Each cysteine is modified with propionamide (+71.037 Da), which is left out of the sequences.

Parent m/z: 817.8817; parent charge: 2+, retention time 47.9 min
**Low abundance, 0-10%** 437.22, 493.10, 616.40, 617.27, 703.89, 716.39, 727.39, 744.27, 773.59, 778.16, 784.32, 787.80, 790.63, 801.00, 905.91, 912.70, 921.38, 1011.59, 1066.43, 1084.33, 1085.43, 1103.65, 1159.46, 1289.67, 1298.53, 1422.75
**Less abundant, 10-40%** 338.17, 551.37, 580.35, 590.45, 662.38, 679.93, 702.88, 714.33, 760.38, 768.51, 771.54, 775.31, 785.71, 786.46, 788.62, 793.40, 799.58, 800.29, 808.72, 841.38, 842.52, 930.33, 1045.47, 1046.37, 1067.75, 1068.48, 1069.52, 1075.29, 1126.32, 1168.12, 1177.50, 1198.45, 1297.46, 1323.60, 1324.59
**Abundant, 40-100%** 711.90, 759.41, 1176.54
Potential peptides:
1. VIVM(+15.99)MDDTYNVYR (0.99)
Modified residues: oxidation on M4
Formula: C71H111N17O23S2
Explained intensity: 53%
Bond coverage: 10 of 12
Peak identities:
338.17: y2
437.22: y3
551.37: y4
590.45: b5
662.38: y10 2+
711.90: y11 2+
714.33: y5
759.41: y12-H2O 2+
768.51: y12 2+
808.72: precursor-H2O 2+
921.38: b8
930.33: y7
1045.47: y8
1046.37: y8 isotope
1066.43: b9-H2O
1084.33: b9
1159.46: y9-NH3
1176.54: y9
1177.50: y9 isotope
1198.45: b10
1297.46: b11
1298.53: b11 isotope
1323.60: y10
1324.59: y10 isotope
1422.75: y11

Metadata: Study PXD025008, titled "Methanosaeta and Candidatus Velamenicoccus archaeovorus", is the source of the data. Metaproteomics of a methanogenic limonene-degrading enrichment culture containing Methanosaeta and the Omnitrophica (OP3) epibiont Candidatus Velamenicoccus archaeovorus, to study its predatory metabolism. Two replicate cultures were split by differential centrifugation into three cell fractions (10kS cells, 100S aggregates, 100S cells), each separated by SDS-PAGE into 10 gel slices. Sample conditions: run type: fraction series; organism: Methanosaeta and Candidatus Velamenicoccus archaeovorus (enrichment culture); material: cells; medium: methanogenic medium with limonene as carbon source; fraction: gel slice 01. The proteins were cleaved with trypsin. Instrument: LTQ Orbitrap Velos (fragmentation by CID). Fragment m/z values are accurate only to about 0.5.